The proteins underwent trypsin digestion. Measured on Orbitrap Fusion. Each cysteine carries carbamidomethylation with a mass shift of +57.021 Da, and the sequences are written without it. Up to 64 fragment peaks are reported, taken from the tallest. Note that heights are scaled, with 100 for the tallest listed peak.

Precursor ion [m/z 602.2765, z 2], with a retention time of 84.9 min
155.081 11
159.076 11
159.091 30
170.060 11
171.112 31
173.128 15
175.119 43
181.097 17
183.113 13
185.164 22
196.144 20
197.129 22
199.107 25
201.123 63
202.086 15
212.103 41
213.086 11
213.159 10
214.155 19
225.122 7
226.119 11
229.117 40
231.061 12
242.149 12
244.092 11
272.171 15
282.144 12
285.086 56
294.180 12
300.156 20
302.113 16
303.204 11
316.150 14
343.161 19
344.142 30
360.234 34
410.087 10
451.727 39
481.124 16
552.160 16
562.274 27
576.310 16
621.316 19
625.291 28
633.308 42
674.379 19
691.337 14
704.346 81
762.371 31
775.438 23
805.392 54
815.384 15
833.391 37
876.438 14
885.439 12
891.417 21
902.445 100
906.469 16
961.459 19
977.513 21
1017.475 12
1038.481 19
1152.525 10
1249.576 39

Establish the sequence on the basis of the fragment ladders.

Neutral mass 1202.538 Da (precursor m/z 602.2765, 2+).

y ladder, starting at 19.018 for water plus a proton, read from the C-terminus:
y1 175.119: +156.101 = R
y(n) 562.274: +387.155 = unidentified residues
y(n) 633.308: +71.034 = A
y(n) 704.346: +71.038 = A
y(n) 805.392: +101.046 = T
y(n) 902.445: +97.053 = P
y(n) 1017.475: +115.030 = D
MH+ - last y ion: 186.07 = W

These singly charged ions give only part of the sequence: WDPTAA<387.155>R.

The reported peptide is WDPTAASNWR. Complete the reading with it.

Gap 387.155 -> SNW (387.154)
Its calculated mass is 1202.547 Da, and the precursor gives 1202.538.

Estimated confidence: highly likely
Peak identities: 159.091 [W immonium], 175.119 [y1], 302.113 [b2], 451.727 [y8 2+], 562.274 [y4], 633.308 [y5], 704.346 [y6], 805.392 [y7], 902.445 [y8], 1017.475 [y9]
Likely co-fragmented peptide: INDIVPNFEADTDKGR/3 at m/z 601.97, with 343.161 [b3], 360.234 [y3], 576.310 [y5], 691.337 [y6], 762.371 [y7], 891.417 [y8], 1038.481 [y9], 1152.525 [y10], 1249.576 [y11]